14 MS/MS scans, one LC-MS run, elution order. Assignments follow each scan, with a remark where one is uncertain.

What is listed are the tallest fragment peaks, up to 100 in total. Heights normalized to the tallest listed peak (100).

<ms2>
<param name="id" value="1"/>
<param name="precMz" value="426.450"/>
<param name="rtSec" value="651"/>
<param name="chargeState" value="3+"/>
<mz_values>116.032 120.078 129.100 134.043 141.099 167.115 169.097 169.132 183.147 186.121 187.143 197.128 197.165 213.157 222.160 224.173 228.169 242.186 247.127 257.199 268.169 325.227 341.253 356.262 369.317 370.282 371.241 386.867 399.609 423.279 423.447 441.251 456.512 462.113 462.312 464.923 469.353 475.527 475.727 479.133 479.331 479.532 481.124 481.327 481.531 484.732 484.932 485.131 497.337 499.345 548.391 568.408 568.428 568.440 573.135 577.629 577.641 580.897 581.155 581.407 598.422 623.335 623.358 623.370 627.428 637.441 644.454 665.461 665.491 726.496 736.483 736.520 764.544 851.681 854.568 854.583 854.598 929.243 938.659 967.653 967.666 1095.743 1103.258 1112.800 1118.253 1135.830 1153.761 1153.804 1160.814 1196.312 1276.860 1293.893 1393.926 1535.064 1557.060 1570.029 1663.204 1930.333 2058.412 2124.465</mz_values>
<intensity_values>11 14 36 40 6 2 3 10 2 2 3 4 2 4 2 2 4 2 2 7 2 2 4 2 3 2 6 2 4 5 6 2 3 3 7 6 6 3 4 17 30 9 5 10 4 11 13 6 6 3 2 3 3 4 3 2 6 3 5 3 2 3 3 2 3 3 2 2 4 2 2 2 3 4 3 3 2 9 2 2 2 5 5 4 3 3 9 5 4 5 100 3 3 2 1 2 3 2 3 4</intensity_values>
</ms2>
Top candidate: unknown

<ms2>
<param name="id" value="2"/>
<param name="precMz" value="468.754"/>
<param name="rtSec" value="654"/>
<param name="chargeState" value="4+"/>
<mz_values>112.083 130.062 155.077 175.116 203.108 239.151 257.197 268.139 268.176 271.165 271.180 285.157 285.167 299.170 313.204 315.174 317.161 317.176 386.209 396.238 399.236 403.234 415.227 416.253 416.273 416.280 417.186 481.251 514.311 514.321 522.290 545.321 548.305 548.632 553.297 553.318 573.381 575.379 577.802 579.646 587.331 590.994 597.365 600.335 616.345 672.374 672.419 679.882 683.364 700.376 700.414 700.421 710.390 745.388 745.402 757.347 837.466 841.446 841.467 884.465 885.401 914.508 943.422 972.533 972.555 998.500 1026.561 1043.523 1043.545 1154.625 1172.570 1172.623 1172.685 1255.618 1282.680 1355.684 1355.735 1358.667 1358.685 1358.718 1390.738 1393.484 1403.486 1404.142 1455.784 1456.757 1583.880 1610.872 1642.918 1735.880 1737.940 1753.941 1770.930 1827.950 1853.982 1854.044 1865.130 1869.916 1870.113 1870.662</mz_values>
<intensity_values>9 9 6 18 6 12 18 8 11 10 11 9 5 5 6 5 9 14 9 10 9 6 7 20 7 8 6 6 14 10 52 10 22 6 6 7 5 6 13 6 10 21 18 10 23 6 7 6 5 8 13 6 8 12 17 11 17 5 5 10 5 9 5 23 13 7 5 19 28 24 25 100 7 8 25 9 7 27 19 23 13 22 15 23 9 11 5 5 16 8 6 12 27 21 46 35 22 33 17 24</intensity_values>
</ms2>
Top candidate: unidentified

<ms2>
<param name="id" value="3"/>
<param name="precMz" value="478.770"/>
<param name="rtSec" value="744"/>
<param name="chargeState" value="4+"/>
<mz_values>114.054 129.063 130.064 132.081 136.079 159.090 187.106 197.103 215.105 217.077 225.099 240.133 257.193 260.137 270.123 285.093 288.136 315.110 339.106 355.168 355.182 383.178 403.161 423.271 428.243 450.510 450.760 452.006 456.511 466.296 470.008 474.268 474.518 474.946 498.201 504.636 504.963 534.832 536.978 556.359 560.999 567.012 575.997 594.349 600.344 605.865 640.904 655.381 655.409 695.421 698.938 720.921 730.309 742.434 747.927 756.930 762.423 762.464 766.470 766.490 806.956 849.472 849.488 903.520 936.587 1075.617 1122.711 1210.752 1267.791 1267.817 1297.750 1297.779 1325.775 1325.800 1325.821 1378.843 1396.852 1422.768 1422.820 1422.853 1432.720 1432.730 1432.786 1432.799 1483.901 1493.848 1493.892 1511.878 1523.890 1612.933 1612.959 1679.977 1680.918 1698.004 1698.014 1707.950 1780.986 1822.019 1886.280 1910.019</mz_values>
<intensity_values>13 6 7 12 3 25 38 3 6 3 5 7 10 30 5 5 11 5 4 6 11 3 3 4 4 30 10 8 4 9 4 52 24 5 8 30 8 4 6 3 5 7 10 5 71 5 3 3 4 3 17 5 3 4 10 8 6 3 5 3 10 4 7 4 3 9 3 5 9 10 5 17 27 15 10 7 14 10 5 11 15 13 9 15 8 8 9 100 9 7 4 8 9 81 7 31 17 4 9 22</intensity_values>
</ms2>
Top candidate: [+42.0106]-ATWDEKAVTRRAKVAPA
Match probability: 99%
Monoisotopic mass: 1911.0326 Da | Backbone bonds with an ion: 8 of 16 | Species: Homo sapiens | Order taken from the database: K6-A7, V8-R11, A12-A15, P16-A17
Fragment annotation:
mz,ion
114.054,b1
159.090,imm W
187.106,y2
215.105,b2
240.133,y3-H2O
260.137,internal-TW-CO
270.123,internal-TW-H2O
288.136,internal-TW
383.178,b3-H2O
403.161,internal-TWD
423.271,y12^3+
450.510,y16^4+
450.760,y16^4+ isotope
466.296,y13^3+
474.268,p-H2O^4+
474.518,p-NH3^4+
498.201,b4-H2O
504.636,y14^3+
504.963,y14^3+ isotope
534.832,y10^2+
556.359,y6
575.997,b15^3+
600.344,y16^3+
695.421,y7-NH3
698.938,y13^2+
747.927,y14-NH3^2+
849.472,y15^2+
903.520,b16-NH3^2+
1122.711,y11-NH3
1267.791,y12
1378.843,y13-H2O
1396.852,y13
1493.848,y14-H2O
1511.878,y14
1679.977,y15-H2O
1680.918,y15-NH3
1698.004,y15
1707.950,b15-H2O
1780.986,y16-H2O

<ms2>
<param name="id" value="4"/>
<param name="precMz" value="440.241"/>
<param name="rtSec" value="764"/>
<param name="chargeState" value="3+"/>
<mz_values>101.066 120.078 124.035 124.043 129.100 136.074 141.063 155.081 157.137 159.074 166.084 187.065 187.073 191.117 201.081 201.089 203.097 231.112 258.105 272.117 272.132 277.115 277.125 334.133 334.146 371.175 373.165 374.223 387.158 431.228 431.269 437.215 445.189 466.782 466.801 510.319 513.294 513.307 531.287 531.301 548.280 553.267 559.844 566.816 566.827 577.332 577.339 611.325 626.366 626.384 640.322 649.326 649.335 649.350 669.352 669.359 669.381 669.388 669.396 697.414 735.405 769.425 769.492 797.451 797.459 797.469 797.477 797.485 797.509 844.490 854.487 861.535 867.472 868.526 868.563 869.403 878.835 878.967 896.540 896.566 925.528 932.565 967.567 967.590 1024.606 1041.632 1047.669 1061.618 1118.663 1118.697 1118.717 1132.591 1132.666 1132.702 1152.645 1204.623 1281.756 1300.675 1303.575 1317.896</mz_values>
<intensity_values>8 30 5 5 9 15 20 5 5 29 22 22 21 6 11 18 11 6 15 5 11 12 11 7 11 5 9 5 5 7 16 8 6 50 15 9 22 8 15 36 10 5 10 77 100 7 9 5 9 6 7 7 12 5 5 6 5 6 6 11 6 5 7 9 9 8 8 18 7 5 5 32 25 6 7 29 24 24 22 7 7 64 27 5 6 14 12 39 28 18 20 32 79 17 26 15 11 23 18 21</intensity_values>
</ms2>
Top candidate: GEAEAFAIGARAR
Match probability: 90%
Monoisotopic mass: 1317.6789 Da | Backbone bonds with an ion: 4 of 12 | Species: Homo sapiens | Order taken from the database: G1-E2, F6-R13
Fragment annotation:
mz,ion
120.078,imm F
159.074,a2
187.073,b2
258.105,b3
272.132,internal-AEA
387.158,b4
431.269,y8^2+
466.782,y9^2+
513.294,y5-NH3
531.301,y10^2+
566.816,y11^2+
626.366,y6-NH3
697.414,y7-NH3
844.490,y8-NH3
861.535,y8
932.565,y9
1061.618,y10
1132.591,y11

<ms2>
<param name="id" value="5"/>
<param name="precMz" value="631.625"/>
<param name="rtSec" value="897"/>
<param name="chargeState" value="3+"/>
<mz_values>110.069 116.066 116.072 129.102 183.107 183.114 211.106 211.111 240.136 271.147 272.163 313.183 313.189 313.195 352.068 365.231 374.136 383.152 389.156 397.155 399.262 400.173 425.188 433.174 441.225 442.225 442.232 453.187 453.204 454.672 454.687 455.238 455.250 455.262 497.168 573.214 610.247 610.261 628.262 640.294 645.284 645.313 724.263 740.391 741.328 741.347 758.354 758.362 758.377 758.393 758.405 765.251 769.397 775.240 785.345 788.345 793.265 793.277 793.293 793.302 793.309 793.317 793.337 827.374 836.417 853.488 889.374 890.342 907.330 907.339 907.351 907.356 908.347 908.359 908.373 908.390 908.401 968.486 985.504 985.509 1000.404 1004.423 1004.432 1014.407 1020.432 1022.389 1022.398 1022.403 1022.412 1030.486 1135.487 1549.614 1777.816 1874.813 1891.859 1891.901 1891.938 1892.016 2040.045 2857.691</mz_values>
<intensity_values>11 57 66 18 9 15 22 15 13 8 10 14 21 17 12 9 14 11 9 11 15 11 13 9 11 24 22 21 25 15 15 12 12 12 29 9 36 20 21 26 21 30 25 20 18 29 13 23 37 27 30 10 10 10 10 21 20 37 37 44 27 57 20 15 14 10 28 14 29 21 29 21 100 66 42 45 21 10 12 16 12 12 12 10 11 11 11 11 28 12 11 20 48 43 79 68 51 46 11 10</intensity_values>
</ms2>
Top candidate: unknown

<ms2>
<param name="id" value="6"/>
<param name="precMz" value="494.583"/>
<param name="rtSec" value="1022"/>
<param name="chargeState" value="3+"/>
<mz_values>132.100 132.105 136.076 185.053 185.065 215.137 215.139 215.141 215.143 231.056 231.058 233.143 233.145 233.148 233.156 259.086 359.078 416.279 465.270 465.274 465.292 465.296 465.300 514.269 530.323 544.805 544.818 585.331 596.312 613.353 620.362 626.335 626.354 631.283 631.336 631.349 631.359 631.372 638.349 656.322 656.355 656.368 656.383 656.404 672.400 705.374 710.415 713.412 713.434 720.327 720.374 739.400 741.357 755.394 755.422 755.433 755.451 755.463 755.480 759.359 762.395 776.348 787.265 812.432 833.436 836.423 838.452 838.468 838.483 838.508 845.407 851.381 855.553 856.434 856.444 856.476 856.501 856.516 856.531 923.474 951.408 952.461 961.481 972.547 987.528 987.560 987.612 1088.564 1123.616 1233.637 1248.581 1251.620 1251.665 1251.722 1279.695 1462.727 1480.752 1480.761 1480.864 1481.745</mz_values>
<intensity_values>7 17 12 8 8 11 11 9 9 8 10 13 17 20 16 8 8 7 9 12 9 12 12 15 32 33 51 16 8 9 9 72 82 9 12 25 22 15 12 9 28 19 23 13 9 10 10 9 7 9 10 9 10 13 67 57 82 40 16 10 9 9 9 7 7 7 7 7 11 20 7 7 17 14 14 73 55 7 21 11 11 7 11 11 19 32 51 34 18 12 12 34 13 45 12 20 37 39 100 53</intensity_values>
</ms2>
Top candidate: DDYVRAMTNLRQ
Match probability: 90%
Monoisotopic mass: 1480.7093 Da | Backbone bonds with an ion: 6 of 11 | Species: Bos taurus | Order taken from the database: V4-R5, N9-Q12
Fragment annotation:
mz,ion
136.076,imm Y
231.058,b2
530.323,y4
544.805,y9^2+
613.353,y5-H2O
626.335,y10^2+
631.283,b5-H2O
631.349,y5
720.327,b6
741.357,p^2+
762.395,y6
833.436,y7
851.381,b7
1088.564,y9
1233.637,y10-H2O
1251.665,y10

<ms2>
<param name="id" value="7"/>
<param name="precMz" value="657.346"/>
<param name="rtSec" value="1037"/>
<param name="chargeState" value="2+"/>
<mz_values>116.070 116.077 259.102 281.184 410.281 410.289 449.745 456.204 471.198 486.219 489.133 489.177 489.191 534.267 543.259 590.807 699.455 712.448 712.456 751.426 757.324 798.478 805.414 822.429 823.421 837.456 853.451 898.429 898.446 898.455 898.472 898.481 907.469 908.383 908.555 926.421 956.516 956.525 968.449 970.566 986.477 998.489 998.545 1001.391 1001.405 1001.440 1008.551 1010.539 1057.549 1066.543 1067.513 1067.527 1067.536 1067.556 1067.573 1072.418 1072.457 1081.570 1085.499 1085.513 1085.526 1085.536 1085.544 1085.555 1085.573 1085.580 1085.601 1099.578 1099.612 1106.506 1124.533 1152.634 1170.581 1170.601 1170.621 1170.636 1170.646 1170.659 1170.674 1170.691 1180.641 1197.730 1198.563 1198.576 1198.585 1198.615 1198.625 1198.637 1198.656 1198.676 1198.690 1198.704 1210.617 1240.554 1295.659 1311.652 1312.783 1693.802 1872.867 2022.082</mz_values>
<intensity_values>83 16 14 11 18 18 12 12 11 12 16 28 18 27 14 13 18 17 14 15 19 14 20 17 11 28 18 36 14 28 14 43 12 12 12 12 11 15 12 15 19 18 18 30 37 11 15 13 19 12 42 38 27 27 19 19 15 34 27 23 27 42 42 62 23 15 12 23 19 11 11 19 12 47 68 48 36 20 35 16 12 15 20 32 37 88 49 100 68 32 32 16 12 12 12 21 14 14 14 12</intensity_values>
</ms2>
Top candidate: unassigned

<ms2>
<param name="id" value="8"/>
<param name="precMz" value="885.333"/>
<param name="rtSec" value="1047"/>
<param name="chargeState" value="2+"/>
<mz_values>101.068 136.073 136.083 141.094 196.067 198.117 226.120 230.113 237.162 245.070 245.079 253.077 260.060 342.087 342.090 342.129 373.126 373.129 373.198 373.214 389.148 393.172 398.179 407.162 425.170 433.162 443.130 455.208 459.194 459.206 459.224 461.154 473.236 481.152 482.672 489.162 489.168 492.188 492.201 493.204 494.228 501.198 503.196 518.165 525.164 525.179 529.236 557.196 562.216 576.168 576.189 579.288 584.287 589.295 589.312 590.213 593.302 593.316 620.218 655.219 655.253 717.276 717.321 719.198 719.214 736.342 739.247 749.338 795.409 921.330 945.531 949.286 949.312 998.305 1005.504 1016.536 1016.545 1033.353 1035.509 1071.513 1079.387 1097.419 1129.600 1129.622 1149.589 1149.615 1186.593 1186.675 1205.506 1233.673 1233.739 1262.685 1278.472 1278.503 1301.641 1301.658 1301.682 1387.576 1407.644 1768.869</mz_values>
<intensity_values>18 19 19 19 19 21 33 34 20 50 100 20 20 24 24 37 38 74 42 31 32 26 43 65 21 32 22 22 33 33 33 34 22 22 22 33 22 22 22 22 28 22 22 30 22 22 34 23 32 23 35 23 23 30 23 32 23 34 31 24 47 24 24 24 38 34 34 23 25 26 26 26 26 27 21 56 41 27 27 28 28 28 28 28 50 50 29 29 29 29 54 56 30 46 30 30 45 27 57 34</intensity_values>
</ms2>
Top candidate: TDEDDYSCSVYTQED
Match probability: 90%
Monoisotopic mass: 1768.6258 Da | Backbone bonds with an ion: 5 of 14 | Species: Homo sapiens | Order taken from the database: T1-D4, S7-V10, T12-D15
Fragment annotation:
mz,ion
101.068,imm Q
136.073,imm Y
245.079,y2-H2O
373.129,y3-H2O
433.162,a4
443.130,b4-H2O
461.154,b4
492.188,y4
576.168,b5
655.253,y5
736.342,y6-H2O
739.247,b6
998.305,b9-H2O
1278.472,b11

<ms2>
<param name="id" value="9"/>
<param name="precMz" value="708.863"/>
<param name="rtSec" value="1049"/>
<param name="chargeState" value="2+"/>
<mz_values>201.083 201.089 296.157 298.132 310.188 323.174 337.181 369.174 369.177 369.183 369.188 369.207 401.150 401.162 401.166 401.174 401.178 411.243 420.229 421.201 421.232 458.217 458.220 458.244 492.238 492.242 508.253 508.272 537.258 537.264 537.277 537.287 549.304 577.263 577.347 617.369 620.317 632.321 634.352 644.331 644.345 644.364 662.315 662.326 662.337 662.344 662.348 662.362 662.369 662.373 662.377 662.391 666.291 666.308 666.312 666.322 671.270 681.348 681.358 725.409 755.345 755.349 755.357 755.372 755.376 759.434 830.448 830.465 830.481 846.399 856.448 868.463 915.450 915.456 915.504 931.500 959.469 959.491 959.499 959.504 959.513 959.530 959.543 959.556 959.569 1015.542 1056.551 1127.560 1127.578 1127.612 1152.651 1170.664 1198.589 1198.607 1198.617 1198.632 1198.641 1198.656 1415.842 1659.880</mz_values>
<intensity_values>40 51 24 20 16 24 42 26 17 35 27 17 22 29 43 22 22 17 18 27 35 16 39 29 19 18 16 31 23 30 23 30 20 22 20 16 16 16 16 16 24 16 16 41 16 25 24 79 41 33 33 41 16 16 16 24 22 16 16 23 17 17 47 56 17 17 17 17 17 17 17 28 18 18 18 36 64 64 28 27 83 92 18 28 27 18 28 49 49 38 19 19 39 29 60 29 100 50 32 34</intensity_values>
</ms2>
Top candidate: GPPPEALPAEPAAEA
Match probability: 90%
Monoisotopic mass: 1415.6933 Da | Backbone bonds with an ion: 7 of 14 | Species: Homo sapiens | Order taken from the database: G1-A6, P8-A9, E14-A15
Fragment annotation:
mz,ion
201.089,y2-H2O
458.220,y5
634.352,a7
644.345,b7-H2O
662.348,b7
755.357,y8
830.448,b9
868.463,y9
931.500,a10
959.491,b10
1056.551,b11
1127.578,b12
1198.607,b13

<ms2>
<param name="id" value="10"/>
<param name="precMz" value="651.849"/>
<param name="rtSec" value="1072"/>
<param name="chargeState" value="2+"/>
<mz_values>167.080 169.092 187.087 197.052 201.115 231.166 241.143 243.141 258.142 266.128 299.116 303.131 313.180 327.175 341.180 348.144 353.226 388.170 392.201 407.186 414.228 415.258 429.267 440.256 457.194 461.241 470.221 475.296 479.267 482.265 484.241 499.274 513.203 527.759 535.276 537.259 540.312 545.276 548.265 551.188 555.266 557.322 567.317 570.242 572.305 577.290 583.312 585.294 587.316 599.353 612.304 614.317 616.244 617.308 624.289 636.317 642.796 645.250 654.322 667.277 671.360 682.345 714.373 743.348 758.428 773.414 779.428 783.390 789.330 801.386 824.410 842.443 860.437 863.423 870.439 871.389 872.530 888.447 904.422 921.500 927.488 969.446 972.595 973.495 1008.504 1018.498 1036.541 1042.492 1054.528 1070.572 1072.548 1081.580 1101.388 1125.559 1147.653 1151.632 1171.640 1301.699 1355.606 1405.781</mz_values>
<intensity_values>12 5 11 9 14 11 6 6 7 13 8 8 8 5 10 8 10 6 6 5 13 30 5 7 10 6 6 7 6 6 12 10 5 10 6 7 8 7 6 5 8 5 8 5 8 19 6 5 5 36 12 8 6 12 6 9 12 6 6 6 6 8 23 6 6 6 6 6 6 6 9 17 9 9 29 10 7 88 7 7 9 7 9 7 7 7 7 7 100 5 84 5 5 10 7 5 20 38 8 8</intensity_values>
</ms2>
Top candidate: KEIEVDSSPSVL
Match probability: 99%
Monoisotopic mass: 1301.6715 Da | Backbone bonds with an ion: 7 of 11 | Order taken from the database: K1-E2, I3-V5, P9-S10
Fragment annotation:
mz,ion
231.166,y2
258.142,b2
353.226,b3-H2O
392.201,b7-H2O^2+
415.258,y4
482.265,b4-H2O
484.241,b9-H2O^2+
527.759,b10-H2O^2+
577.290,b11-H2O^2+
599.353,b5
714.373,b6
773.414,a7
783.390,b7-H2O
801.386,b7
860.437,a8
870.439,b8-H2O
871.389,b8-NH3
888.447,b8
1054.528,b10-H2O
1072.548,b10
1171.640,b11

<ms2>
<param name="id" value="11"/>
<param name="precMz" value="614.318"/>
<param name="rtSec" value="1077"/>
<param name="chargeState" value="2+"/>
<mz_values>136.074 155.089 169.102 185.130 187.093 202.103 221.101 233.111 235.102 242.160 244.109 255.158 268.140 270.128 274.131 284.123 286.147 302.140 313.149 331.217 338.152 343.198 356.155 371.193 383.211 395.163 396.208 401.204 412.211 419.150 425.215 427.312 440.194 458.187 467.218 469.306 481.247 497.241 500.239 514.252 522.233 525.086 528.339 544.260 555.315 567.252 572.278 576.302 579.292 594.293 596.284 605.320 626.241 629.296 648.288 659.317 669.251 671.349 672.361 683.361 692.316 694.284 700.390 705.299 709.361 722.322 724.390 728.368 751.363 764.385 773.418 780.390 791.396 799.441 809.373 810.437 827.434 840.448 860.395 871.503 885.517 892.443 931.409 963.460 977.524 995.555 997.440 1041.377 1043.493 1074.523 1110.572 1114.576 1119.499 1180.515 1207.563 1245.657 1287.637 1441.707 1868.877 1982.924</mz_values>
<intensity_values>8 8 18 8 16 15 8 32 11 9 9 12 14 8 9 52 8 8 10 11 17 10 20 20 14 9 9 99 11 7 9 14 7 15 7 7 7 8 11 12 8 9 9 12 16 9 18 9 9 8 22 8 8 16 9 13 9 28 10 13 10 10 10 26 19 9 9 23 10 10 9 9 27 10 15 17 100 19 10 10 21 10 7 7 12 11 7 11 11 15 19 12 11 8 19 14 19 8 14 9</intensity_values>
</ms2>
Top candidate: SPATTNGVVPADV
Match probability: 85%
Monoisotopic mass: 1226.6143 Da | Backbone bonds with an ion: 6 of 12 | Species: Homo sapiens | Order taken from the database: S1-N6, P10-A11
Fragment annotation:
mz,ion
233.111,y2
284.123,internal-PAD
286.147,y3-H2O
371.193,internal-PATT
383.211,y4-H2O
401.204,y4
572.278,b6
605.320,p-H2O^2+
629.296,b7
728.368,b8
799.441,a9
810.437,b9-NH3
827.434,b9
977.524,b11-H2O
995.555,b11
1110.572,b12

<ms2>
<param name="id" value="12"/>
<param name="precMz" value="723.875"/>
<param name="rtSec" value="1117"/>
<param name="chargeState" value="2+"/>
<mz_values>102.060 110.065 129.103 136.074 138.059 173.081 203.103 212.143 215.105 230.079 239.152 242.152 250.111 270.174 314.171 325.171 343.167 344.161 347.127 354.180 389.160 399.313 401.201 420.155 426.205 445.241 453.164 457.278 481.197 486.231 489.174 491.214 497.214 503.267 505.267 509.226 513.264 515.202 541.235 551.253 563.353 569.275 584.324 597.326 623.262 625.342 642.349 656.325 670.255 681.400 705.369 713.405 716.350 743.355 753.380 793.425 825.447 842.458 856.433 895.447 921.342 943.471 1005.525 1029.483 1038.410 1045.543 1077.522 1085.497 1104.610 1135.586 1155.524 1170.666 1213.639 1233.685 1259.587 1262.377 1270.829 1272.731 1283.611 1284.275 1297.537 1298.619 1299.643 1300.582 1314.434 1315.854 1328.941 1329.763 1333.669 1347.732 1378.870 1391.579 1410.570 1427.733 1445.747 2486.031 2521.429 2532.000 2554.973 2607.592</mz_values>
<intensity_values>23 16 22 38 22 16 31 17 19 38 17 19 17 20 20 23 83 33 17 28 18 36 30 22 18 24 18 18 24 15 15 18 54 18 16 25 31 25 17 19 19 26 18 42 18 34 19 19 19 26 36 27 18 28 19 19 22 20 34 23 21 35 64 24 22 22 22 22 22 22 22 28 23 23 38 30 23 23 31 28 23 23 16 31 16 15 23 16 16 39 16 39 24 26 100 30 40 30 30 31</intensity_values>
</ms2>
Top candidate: DGGLVYEAGLKPNN
Match probability: 95%
Monoisotopic mass: 1445.7151 Da | Backbone bonds with an ion: 7 of 13 | Species: Bos taurus | Order taken from the database: D1-G3, G9-K11, P12-N14
Fragment annotation:
mz,ion
136.074,imm Y
230.079,b3
343.167,b4
344.161,y3
503.267,y9^2+
625.342,y6-NH3
642.349,y6
713.405,y7
716.350,b7-H2O
825.447,y8-NH3
842.458,y8
1005.525,y9
1104.610,y10

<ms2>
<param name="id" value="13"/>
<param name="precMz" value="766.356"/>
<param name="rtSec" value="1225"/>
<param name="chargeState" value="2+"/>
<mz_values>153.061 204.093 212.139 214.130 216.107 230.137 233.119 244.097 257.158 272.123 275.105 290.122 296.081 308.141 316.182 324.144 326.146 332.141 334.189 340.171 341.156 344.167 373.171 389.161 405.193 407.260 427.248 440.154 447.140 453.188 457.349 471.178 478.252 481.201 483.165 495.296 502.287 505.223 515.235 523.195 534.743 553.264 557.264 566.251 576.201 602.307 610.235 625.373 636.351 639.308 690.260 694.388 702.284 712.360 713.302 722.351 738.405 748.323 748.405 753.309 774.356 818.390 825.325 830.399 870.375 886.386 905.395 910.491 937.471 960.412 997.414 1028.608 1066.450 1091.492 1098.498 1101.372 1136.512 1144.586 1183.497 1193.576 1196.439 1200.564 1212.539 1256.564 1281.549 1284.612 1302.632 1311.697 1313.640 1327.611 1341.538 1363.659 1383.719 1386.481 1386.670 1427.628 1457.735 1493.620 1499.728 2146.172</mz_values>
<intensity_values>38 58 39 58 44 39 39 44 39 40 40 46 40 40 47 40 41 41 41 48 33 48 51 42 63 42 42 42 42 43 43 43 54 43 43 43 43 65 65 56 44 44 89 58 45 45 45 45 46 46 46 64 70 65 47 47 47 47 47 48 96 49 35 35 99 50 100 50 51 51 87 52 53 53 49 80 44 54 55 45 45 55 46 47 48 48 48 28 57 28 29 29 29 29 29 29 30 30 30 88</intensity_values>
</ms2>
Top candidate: no peptide assigned

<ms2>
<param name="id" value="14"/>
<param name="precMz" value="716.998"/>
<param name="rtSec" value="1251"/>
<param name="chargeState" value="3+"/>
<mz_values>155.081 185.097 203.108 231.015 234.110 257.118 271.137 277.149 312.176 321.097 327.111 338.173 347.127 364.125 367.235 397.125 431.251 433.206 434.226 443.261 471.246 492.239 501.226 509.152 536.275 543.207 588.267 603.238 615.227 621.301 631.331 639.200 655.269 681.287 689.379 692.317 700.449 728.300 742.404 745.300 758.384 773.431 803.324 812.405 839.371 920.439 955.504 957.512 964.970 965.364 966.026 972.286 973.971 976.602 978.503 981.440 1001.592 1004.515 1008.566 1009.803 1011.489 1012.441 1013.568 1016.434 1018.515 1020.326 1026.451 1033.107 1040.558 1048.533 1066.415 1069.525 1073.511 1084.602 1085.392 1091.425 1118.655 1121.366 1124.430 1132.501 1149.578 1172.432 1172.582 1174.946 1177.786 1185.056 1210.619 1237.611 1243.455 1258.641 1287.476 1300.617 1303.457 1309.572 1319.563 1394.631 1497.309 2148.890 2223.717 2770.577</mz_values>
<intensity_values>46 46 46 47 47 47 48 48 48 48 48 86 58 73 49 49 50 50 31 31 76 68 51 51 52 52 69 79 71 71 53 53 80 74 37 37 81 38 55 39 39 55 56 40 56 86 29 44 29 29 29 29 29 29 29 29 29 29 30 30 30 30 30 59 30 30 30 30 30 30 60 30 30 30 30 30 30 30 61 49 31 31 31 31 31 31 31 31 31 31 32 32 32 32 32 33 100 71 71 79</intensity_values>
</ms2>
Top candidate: none found

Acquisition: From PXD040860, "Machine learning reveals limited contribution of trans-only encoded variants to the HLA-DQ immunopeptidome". The sample comes from Homo sapiens. HLA-DQ-bound peptides were purified with an HLA-DQ-specific antibody from 16 HLA-homozygous B lymphoblastoid cell lines covering 14 frequent HLA-DQ molecules. The data were used to train and evaluate a peptide presentation predictor and to test whether trans-only HLA-DQ alpha/beta variants contribute to the HLA-DQ immunopeptidome. Each cell line's eluate was fractionated by reversed-phase HPLC, and each fraction was run separately. The sample: run type: fraction series; strain: IHW09075; material: HLA-homozygous B lymphoblastoid cells; medium: RPMI with 15% fetal bovine serum and sodium pyruvate; extract: HLA-DQ-bound peptides (SPVL3 antibody affinity eluate); fraction: RP-HPLC fraction 19. No protease digestion was performed before the peptides were measured. Spectra were acquired on TripleTOF 5600.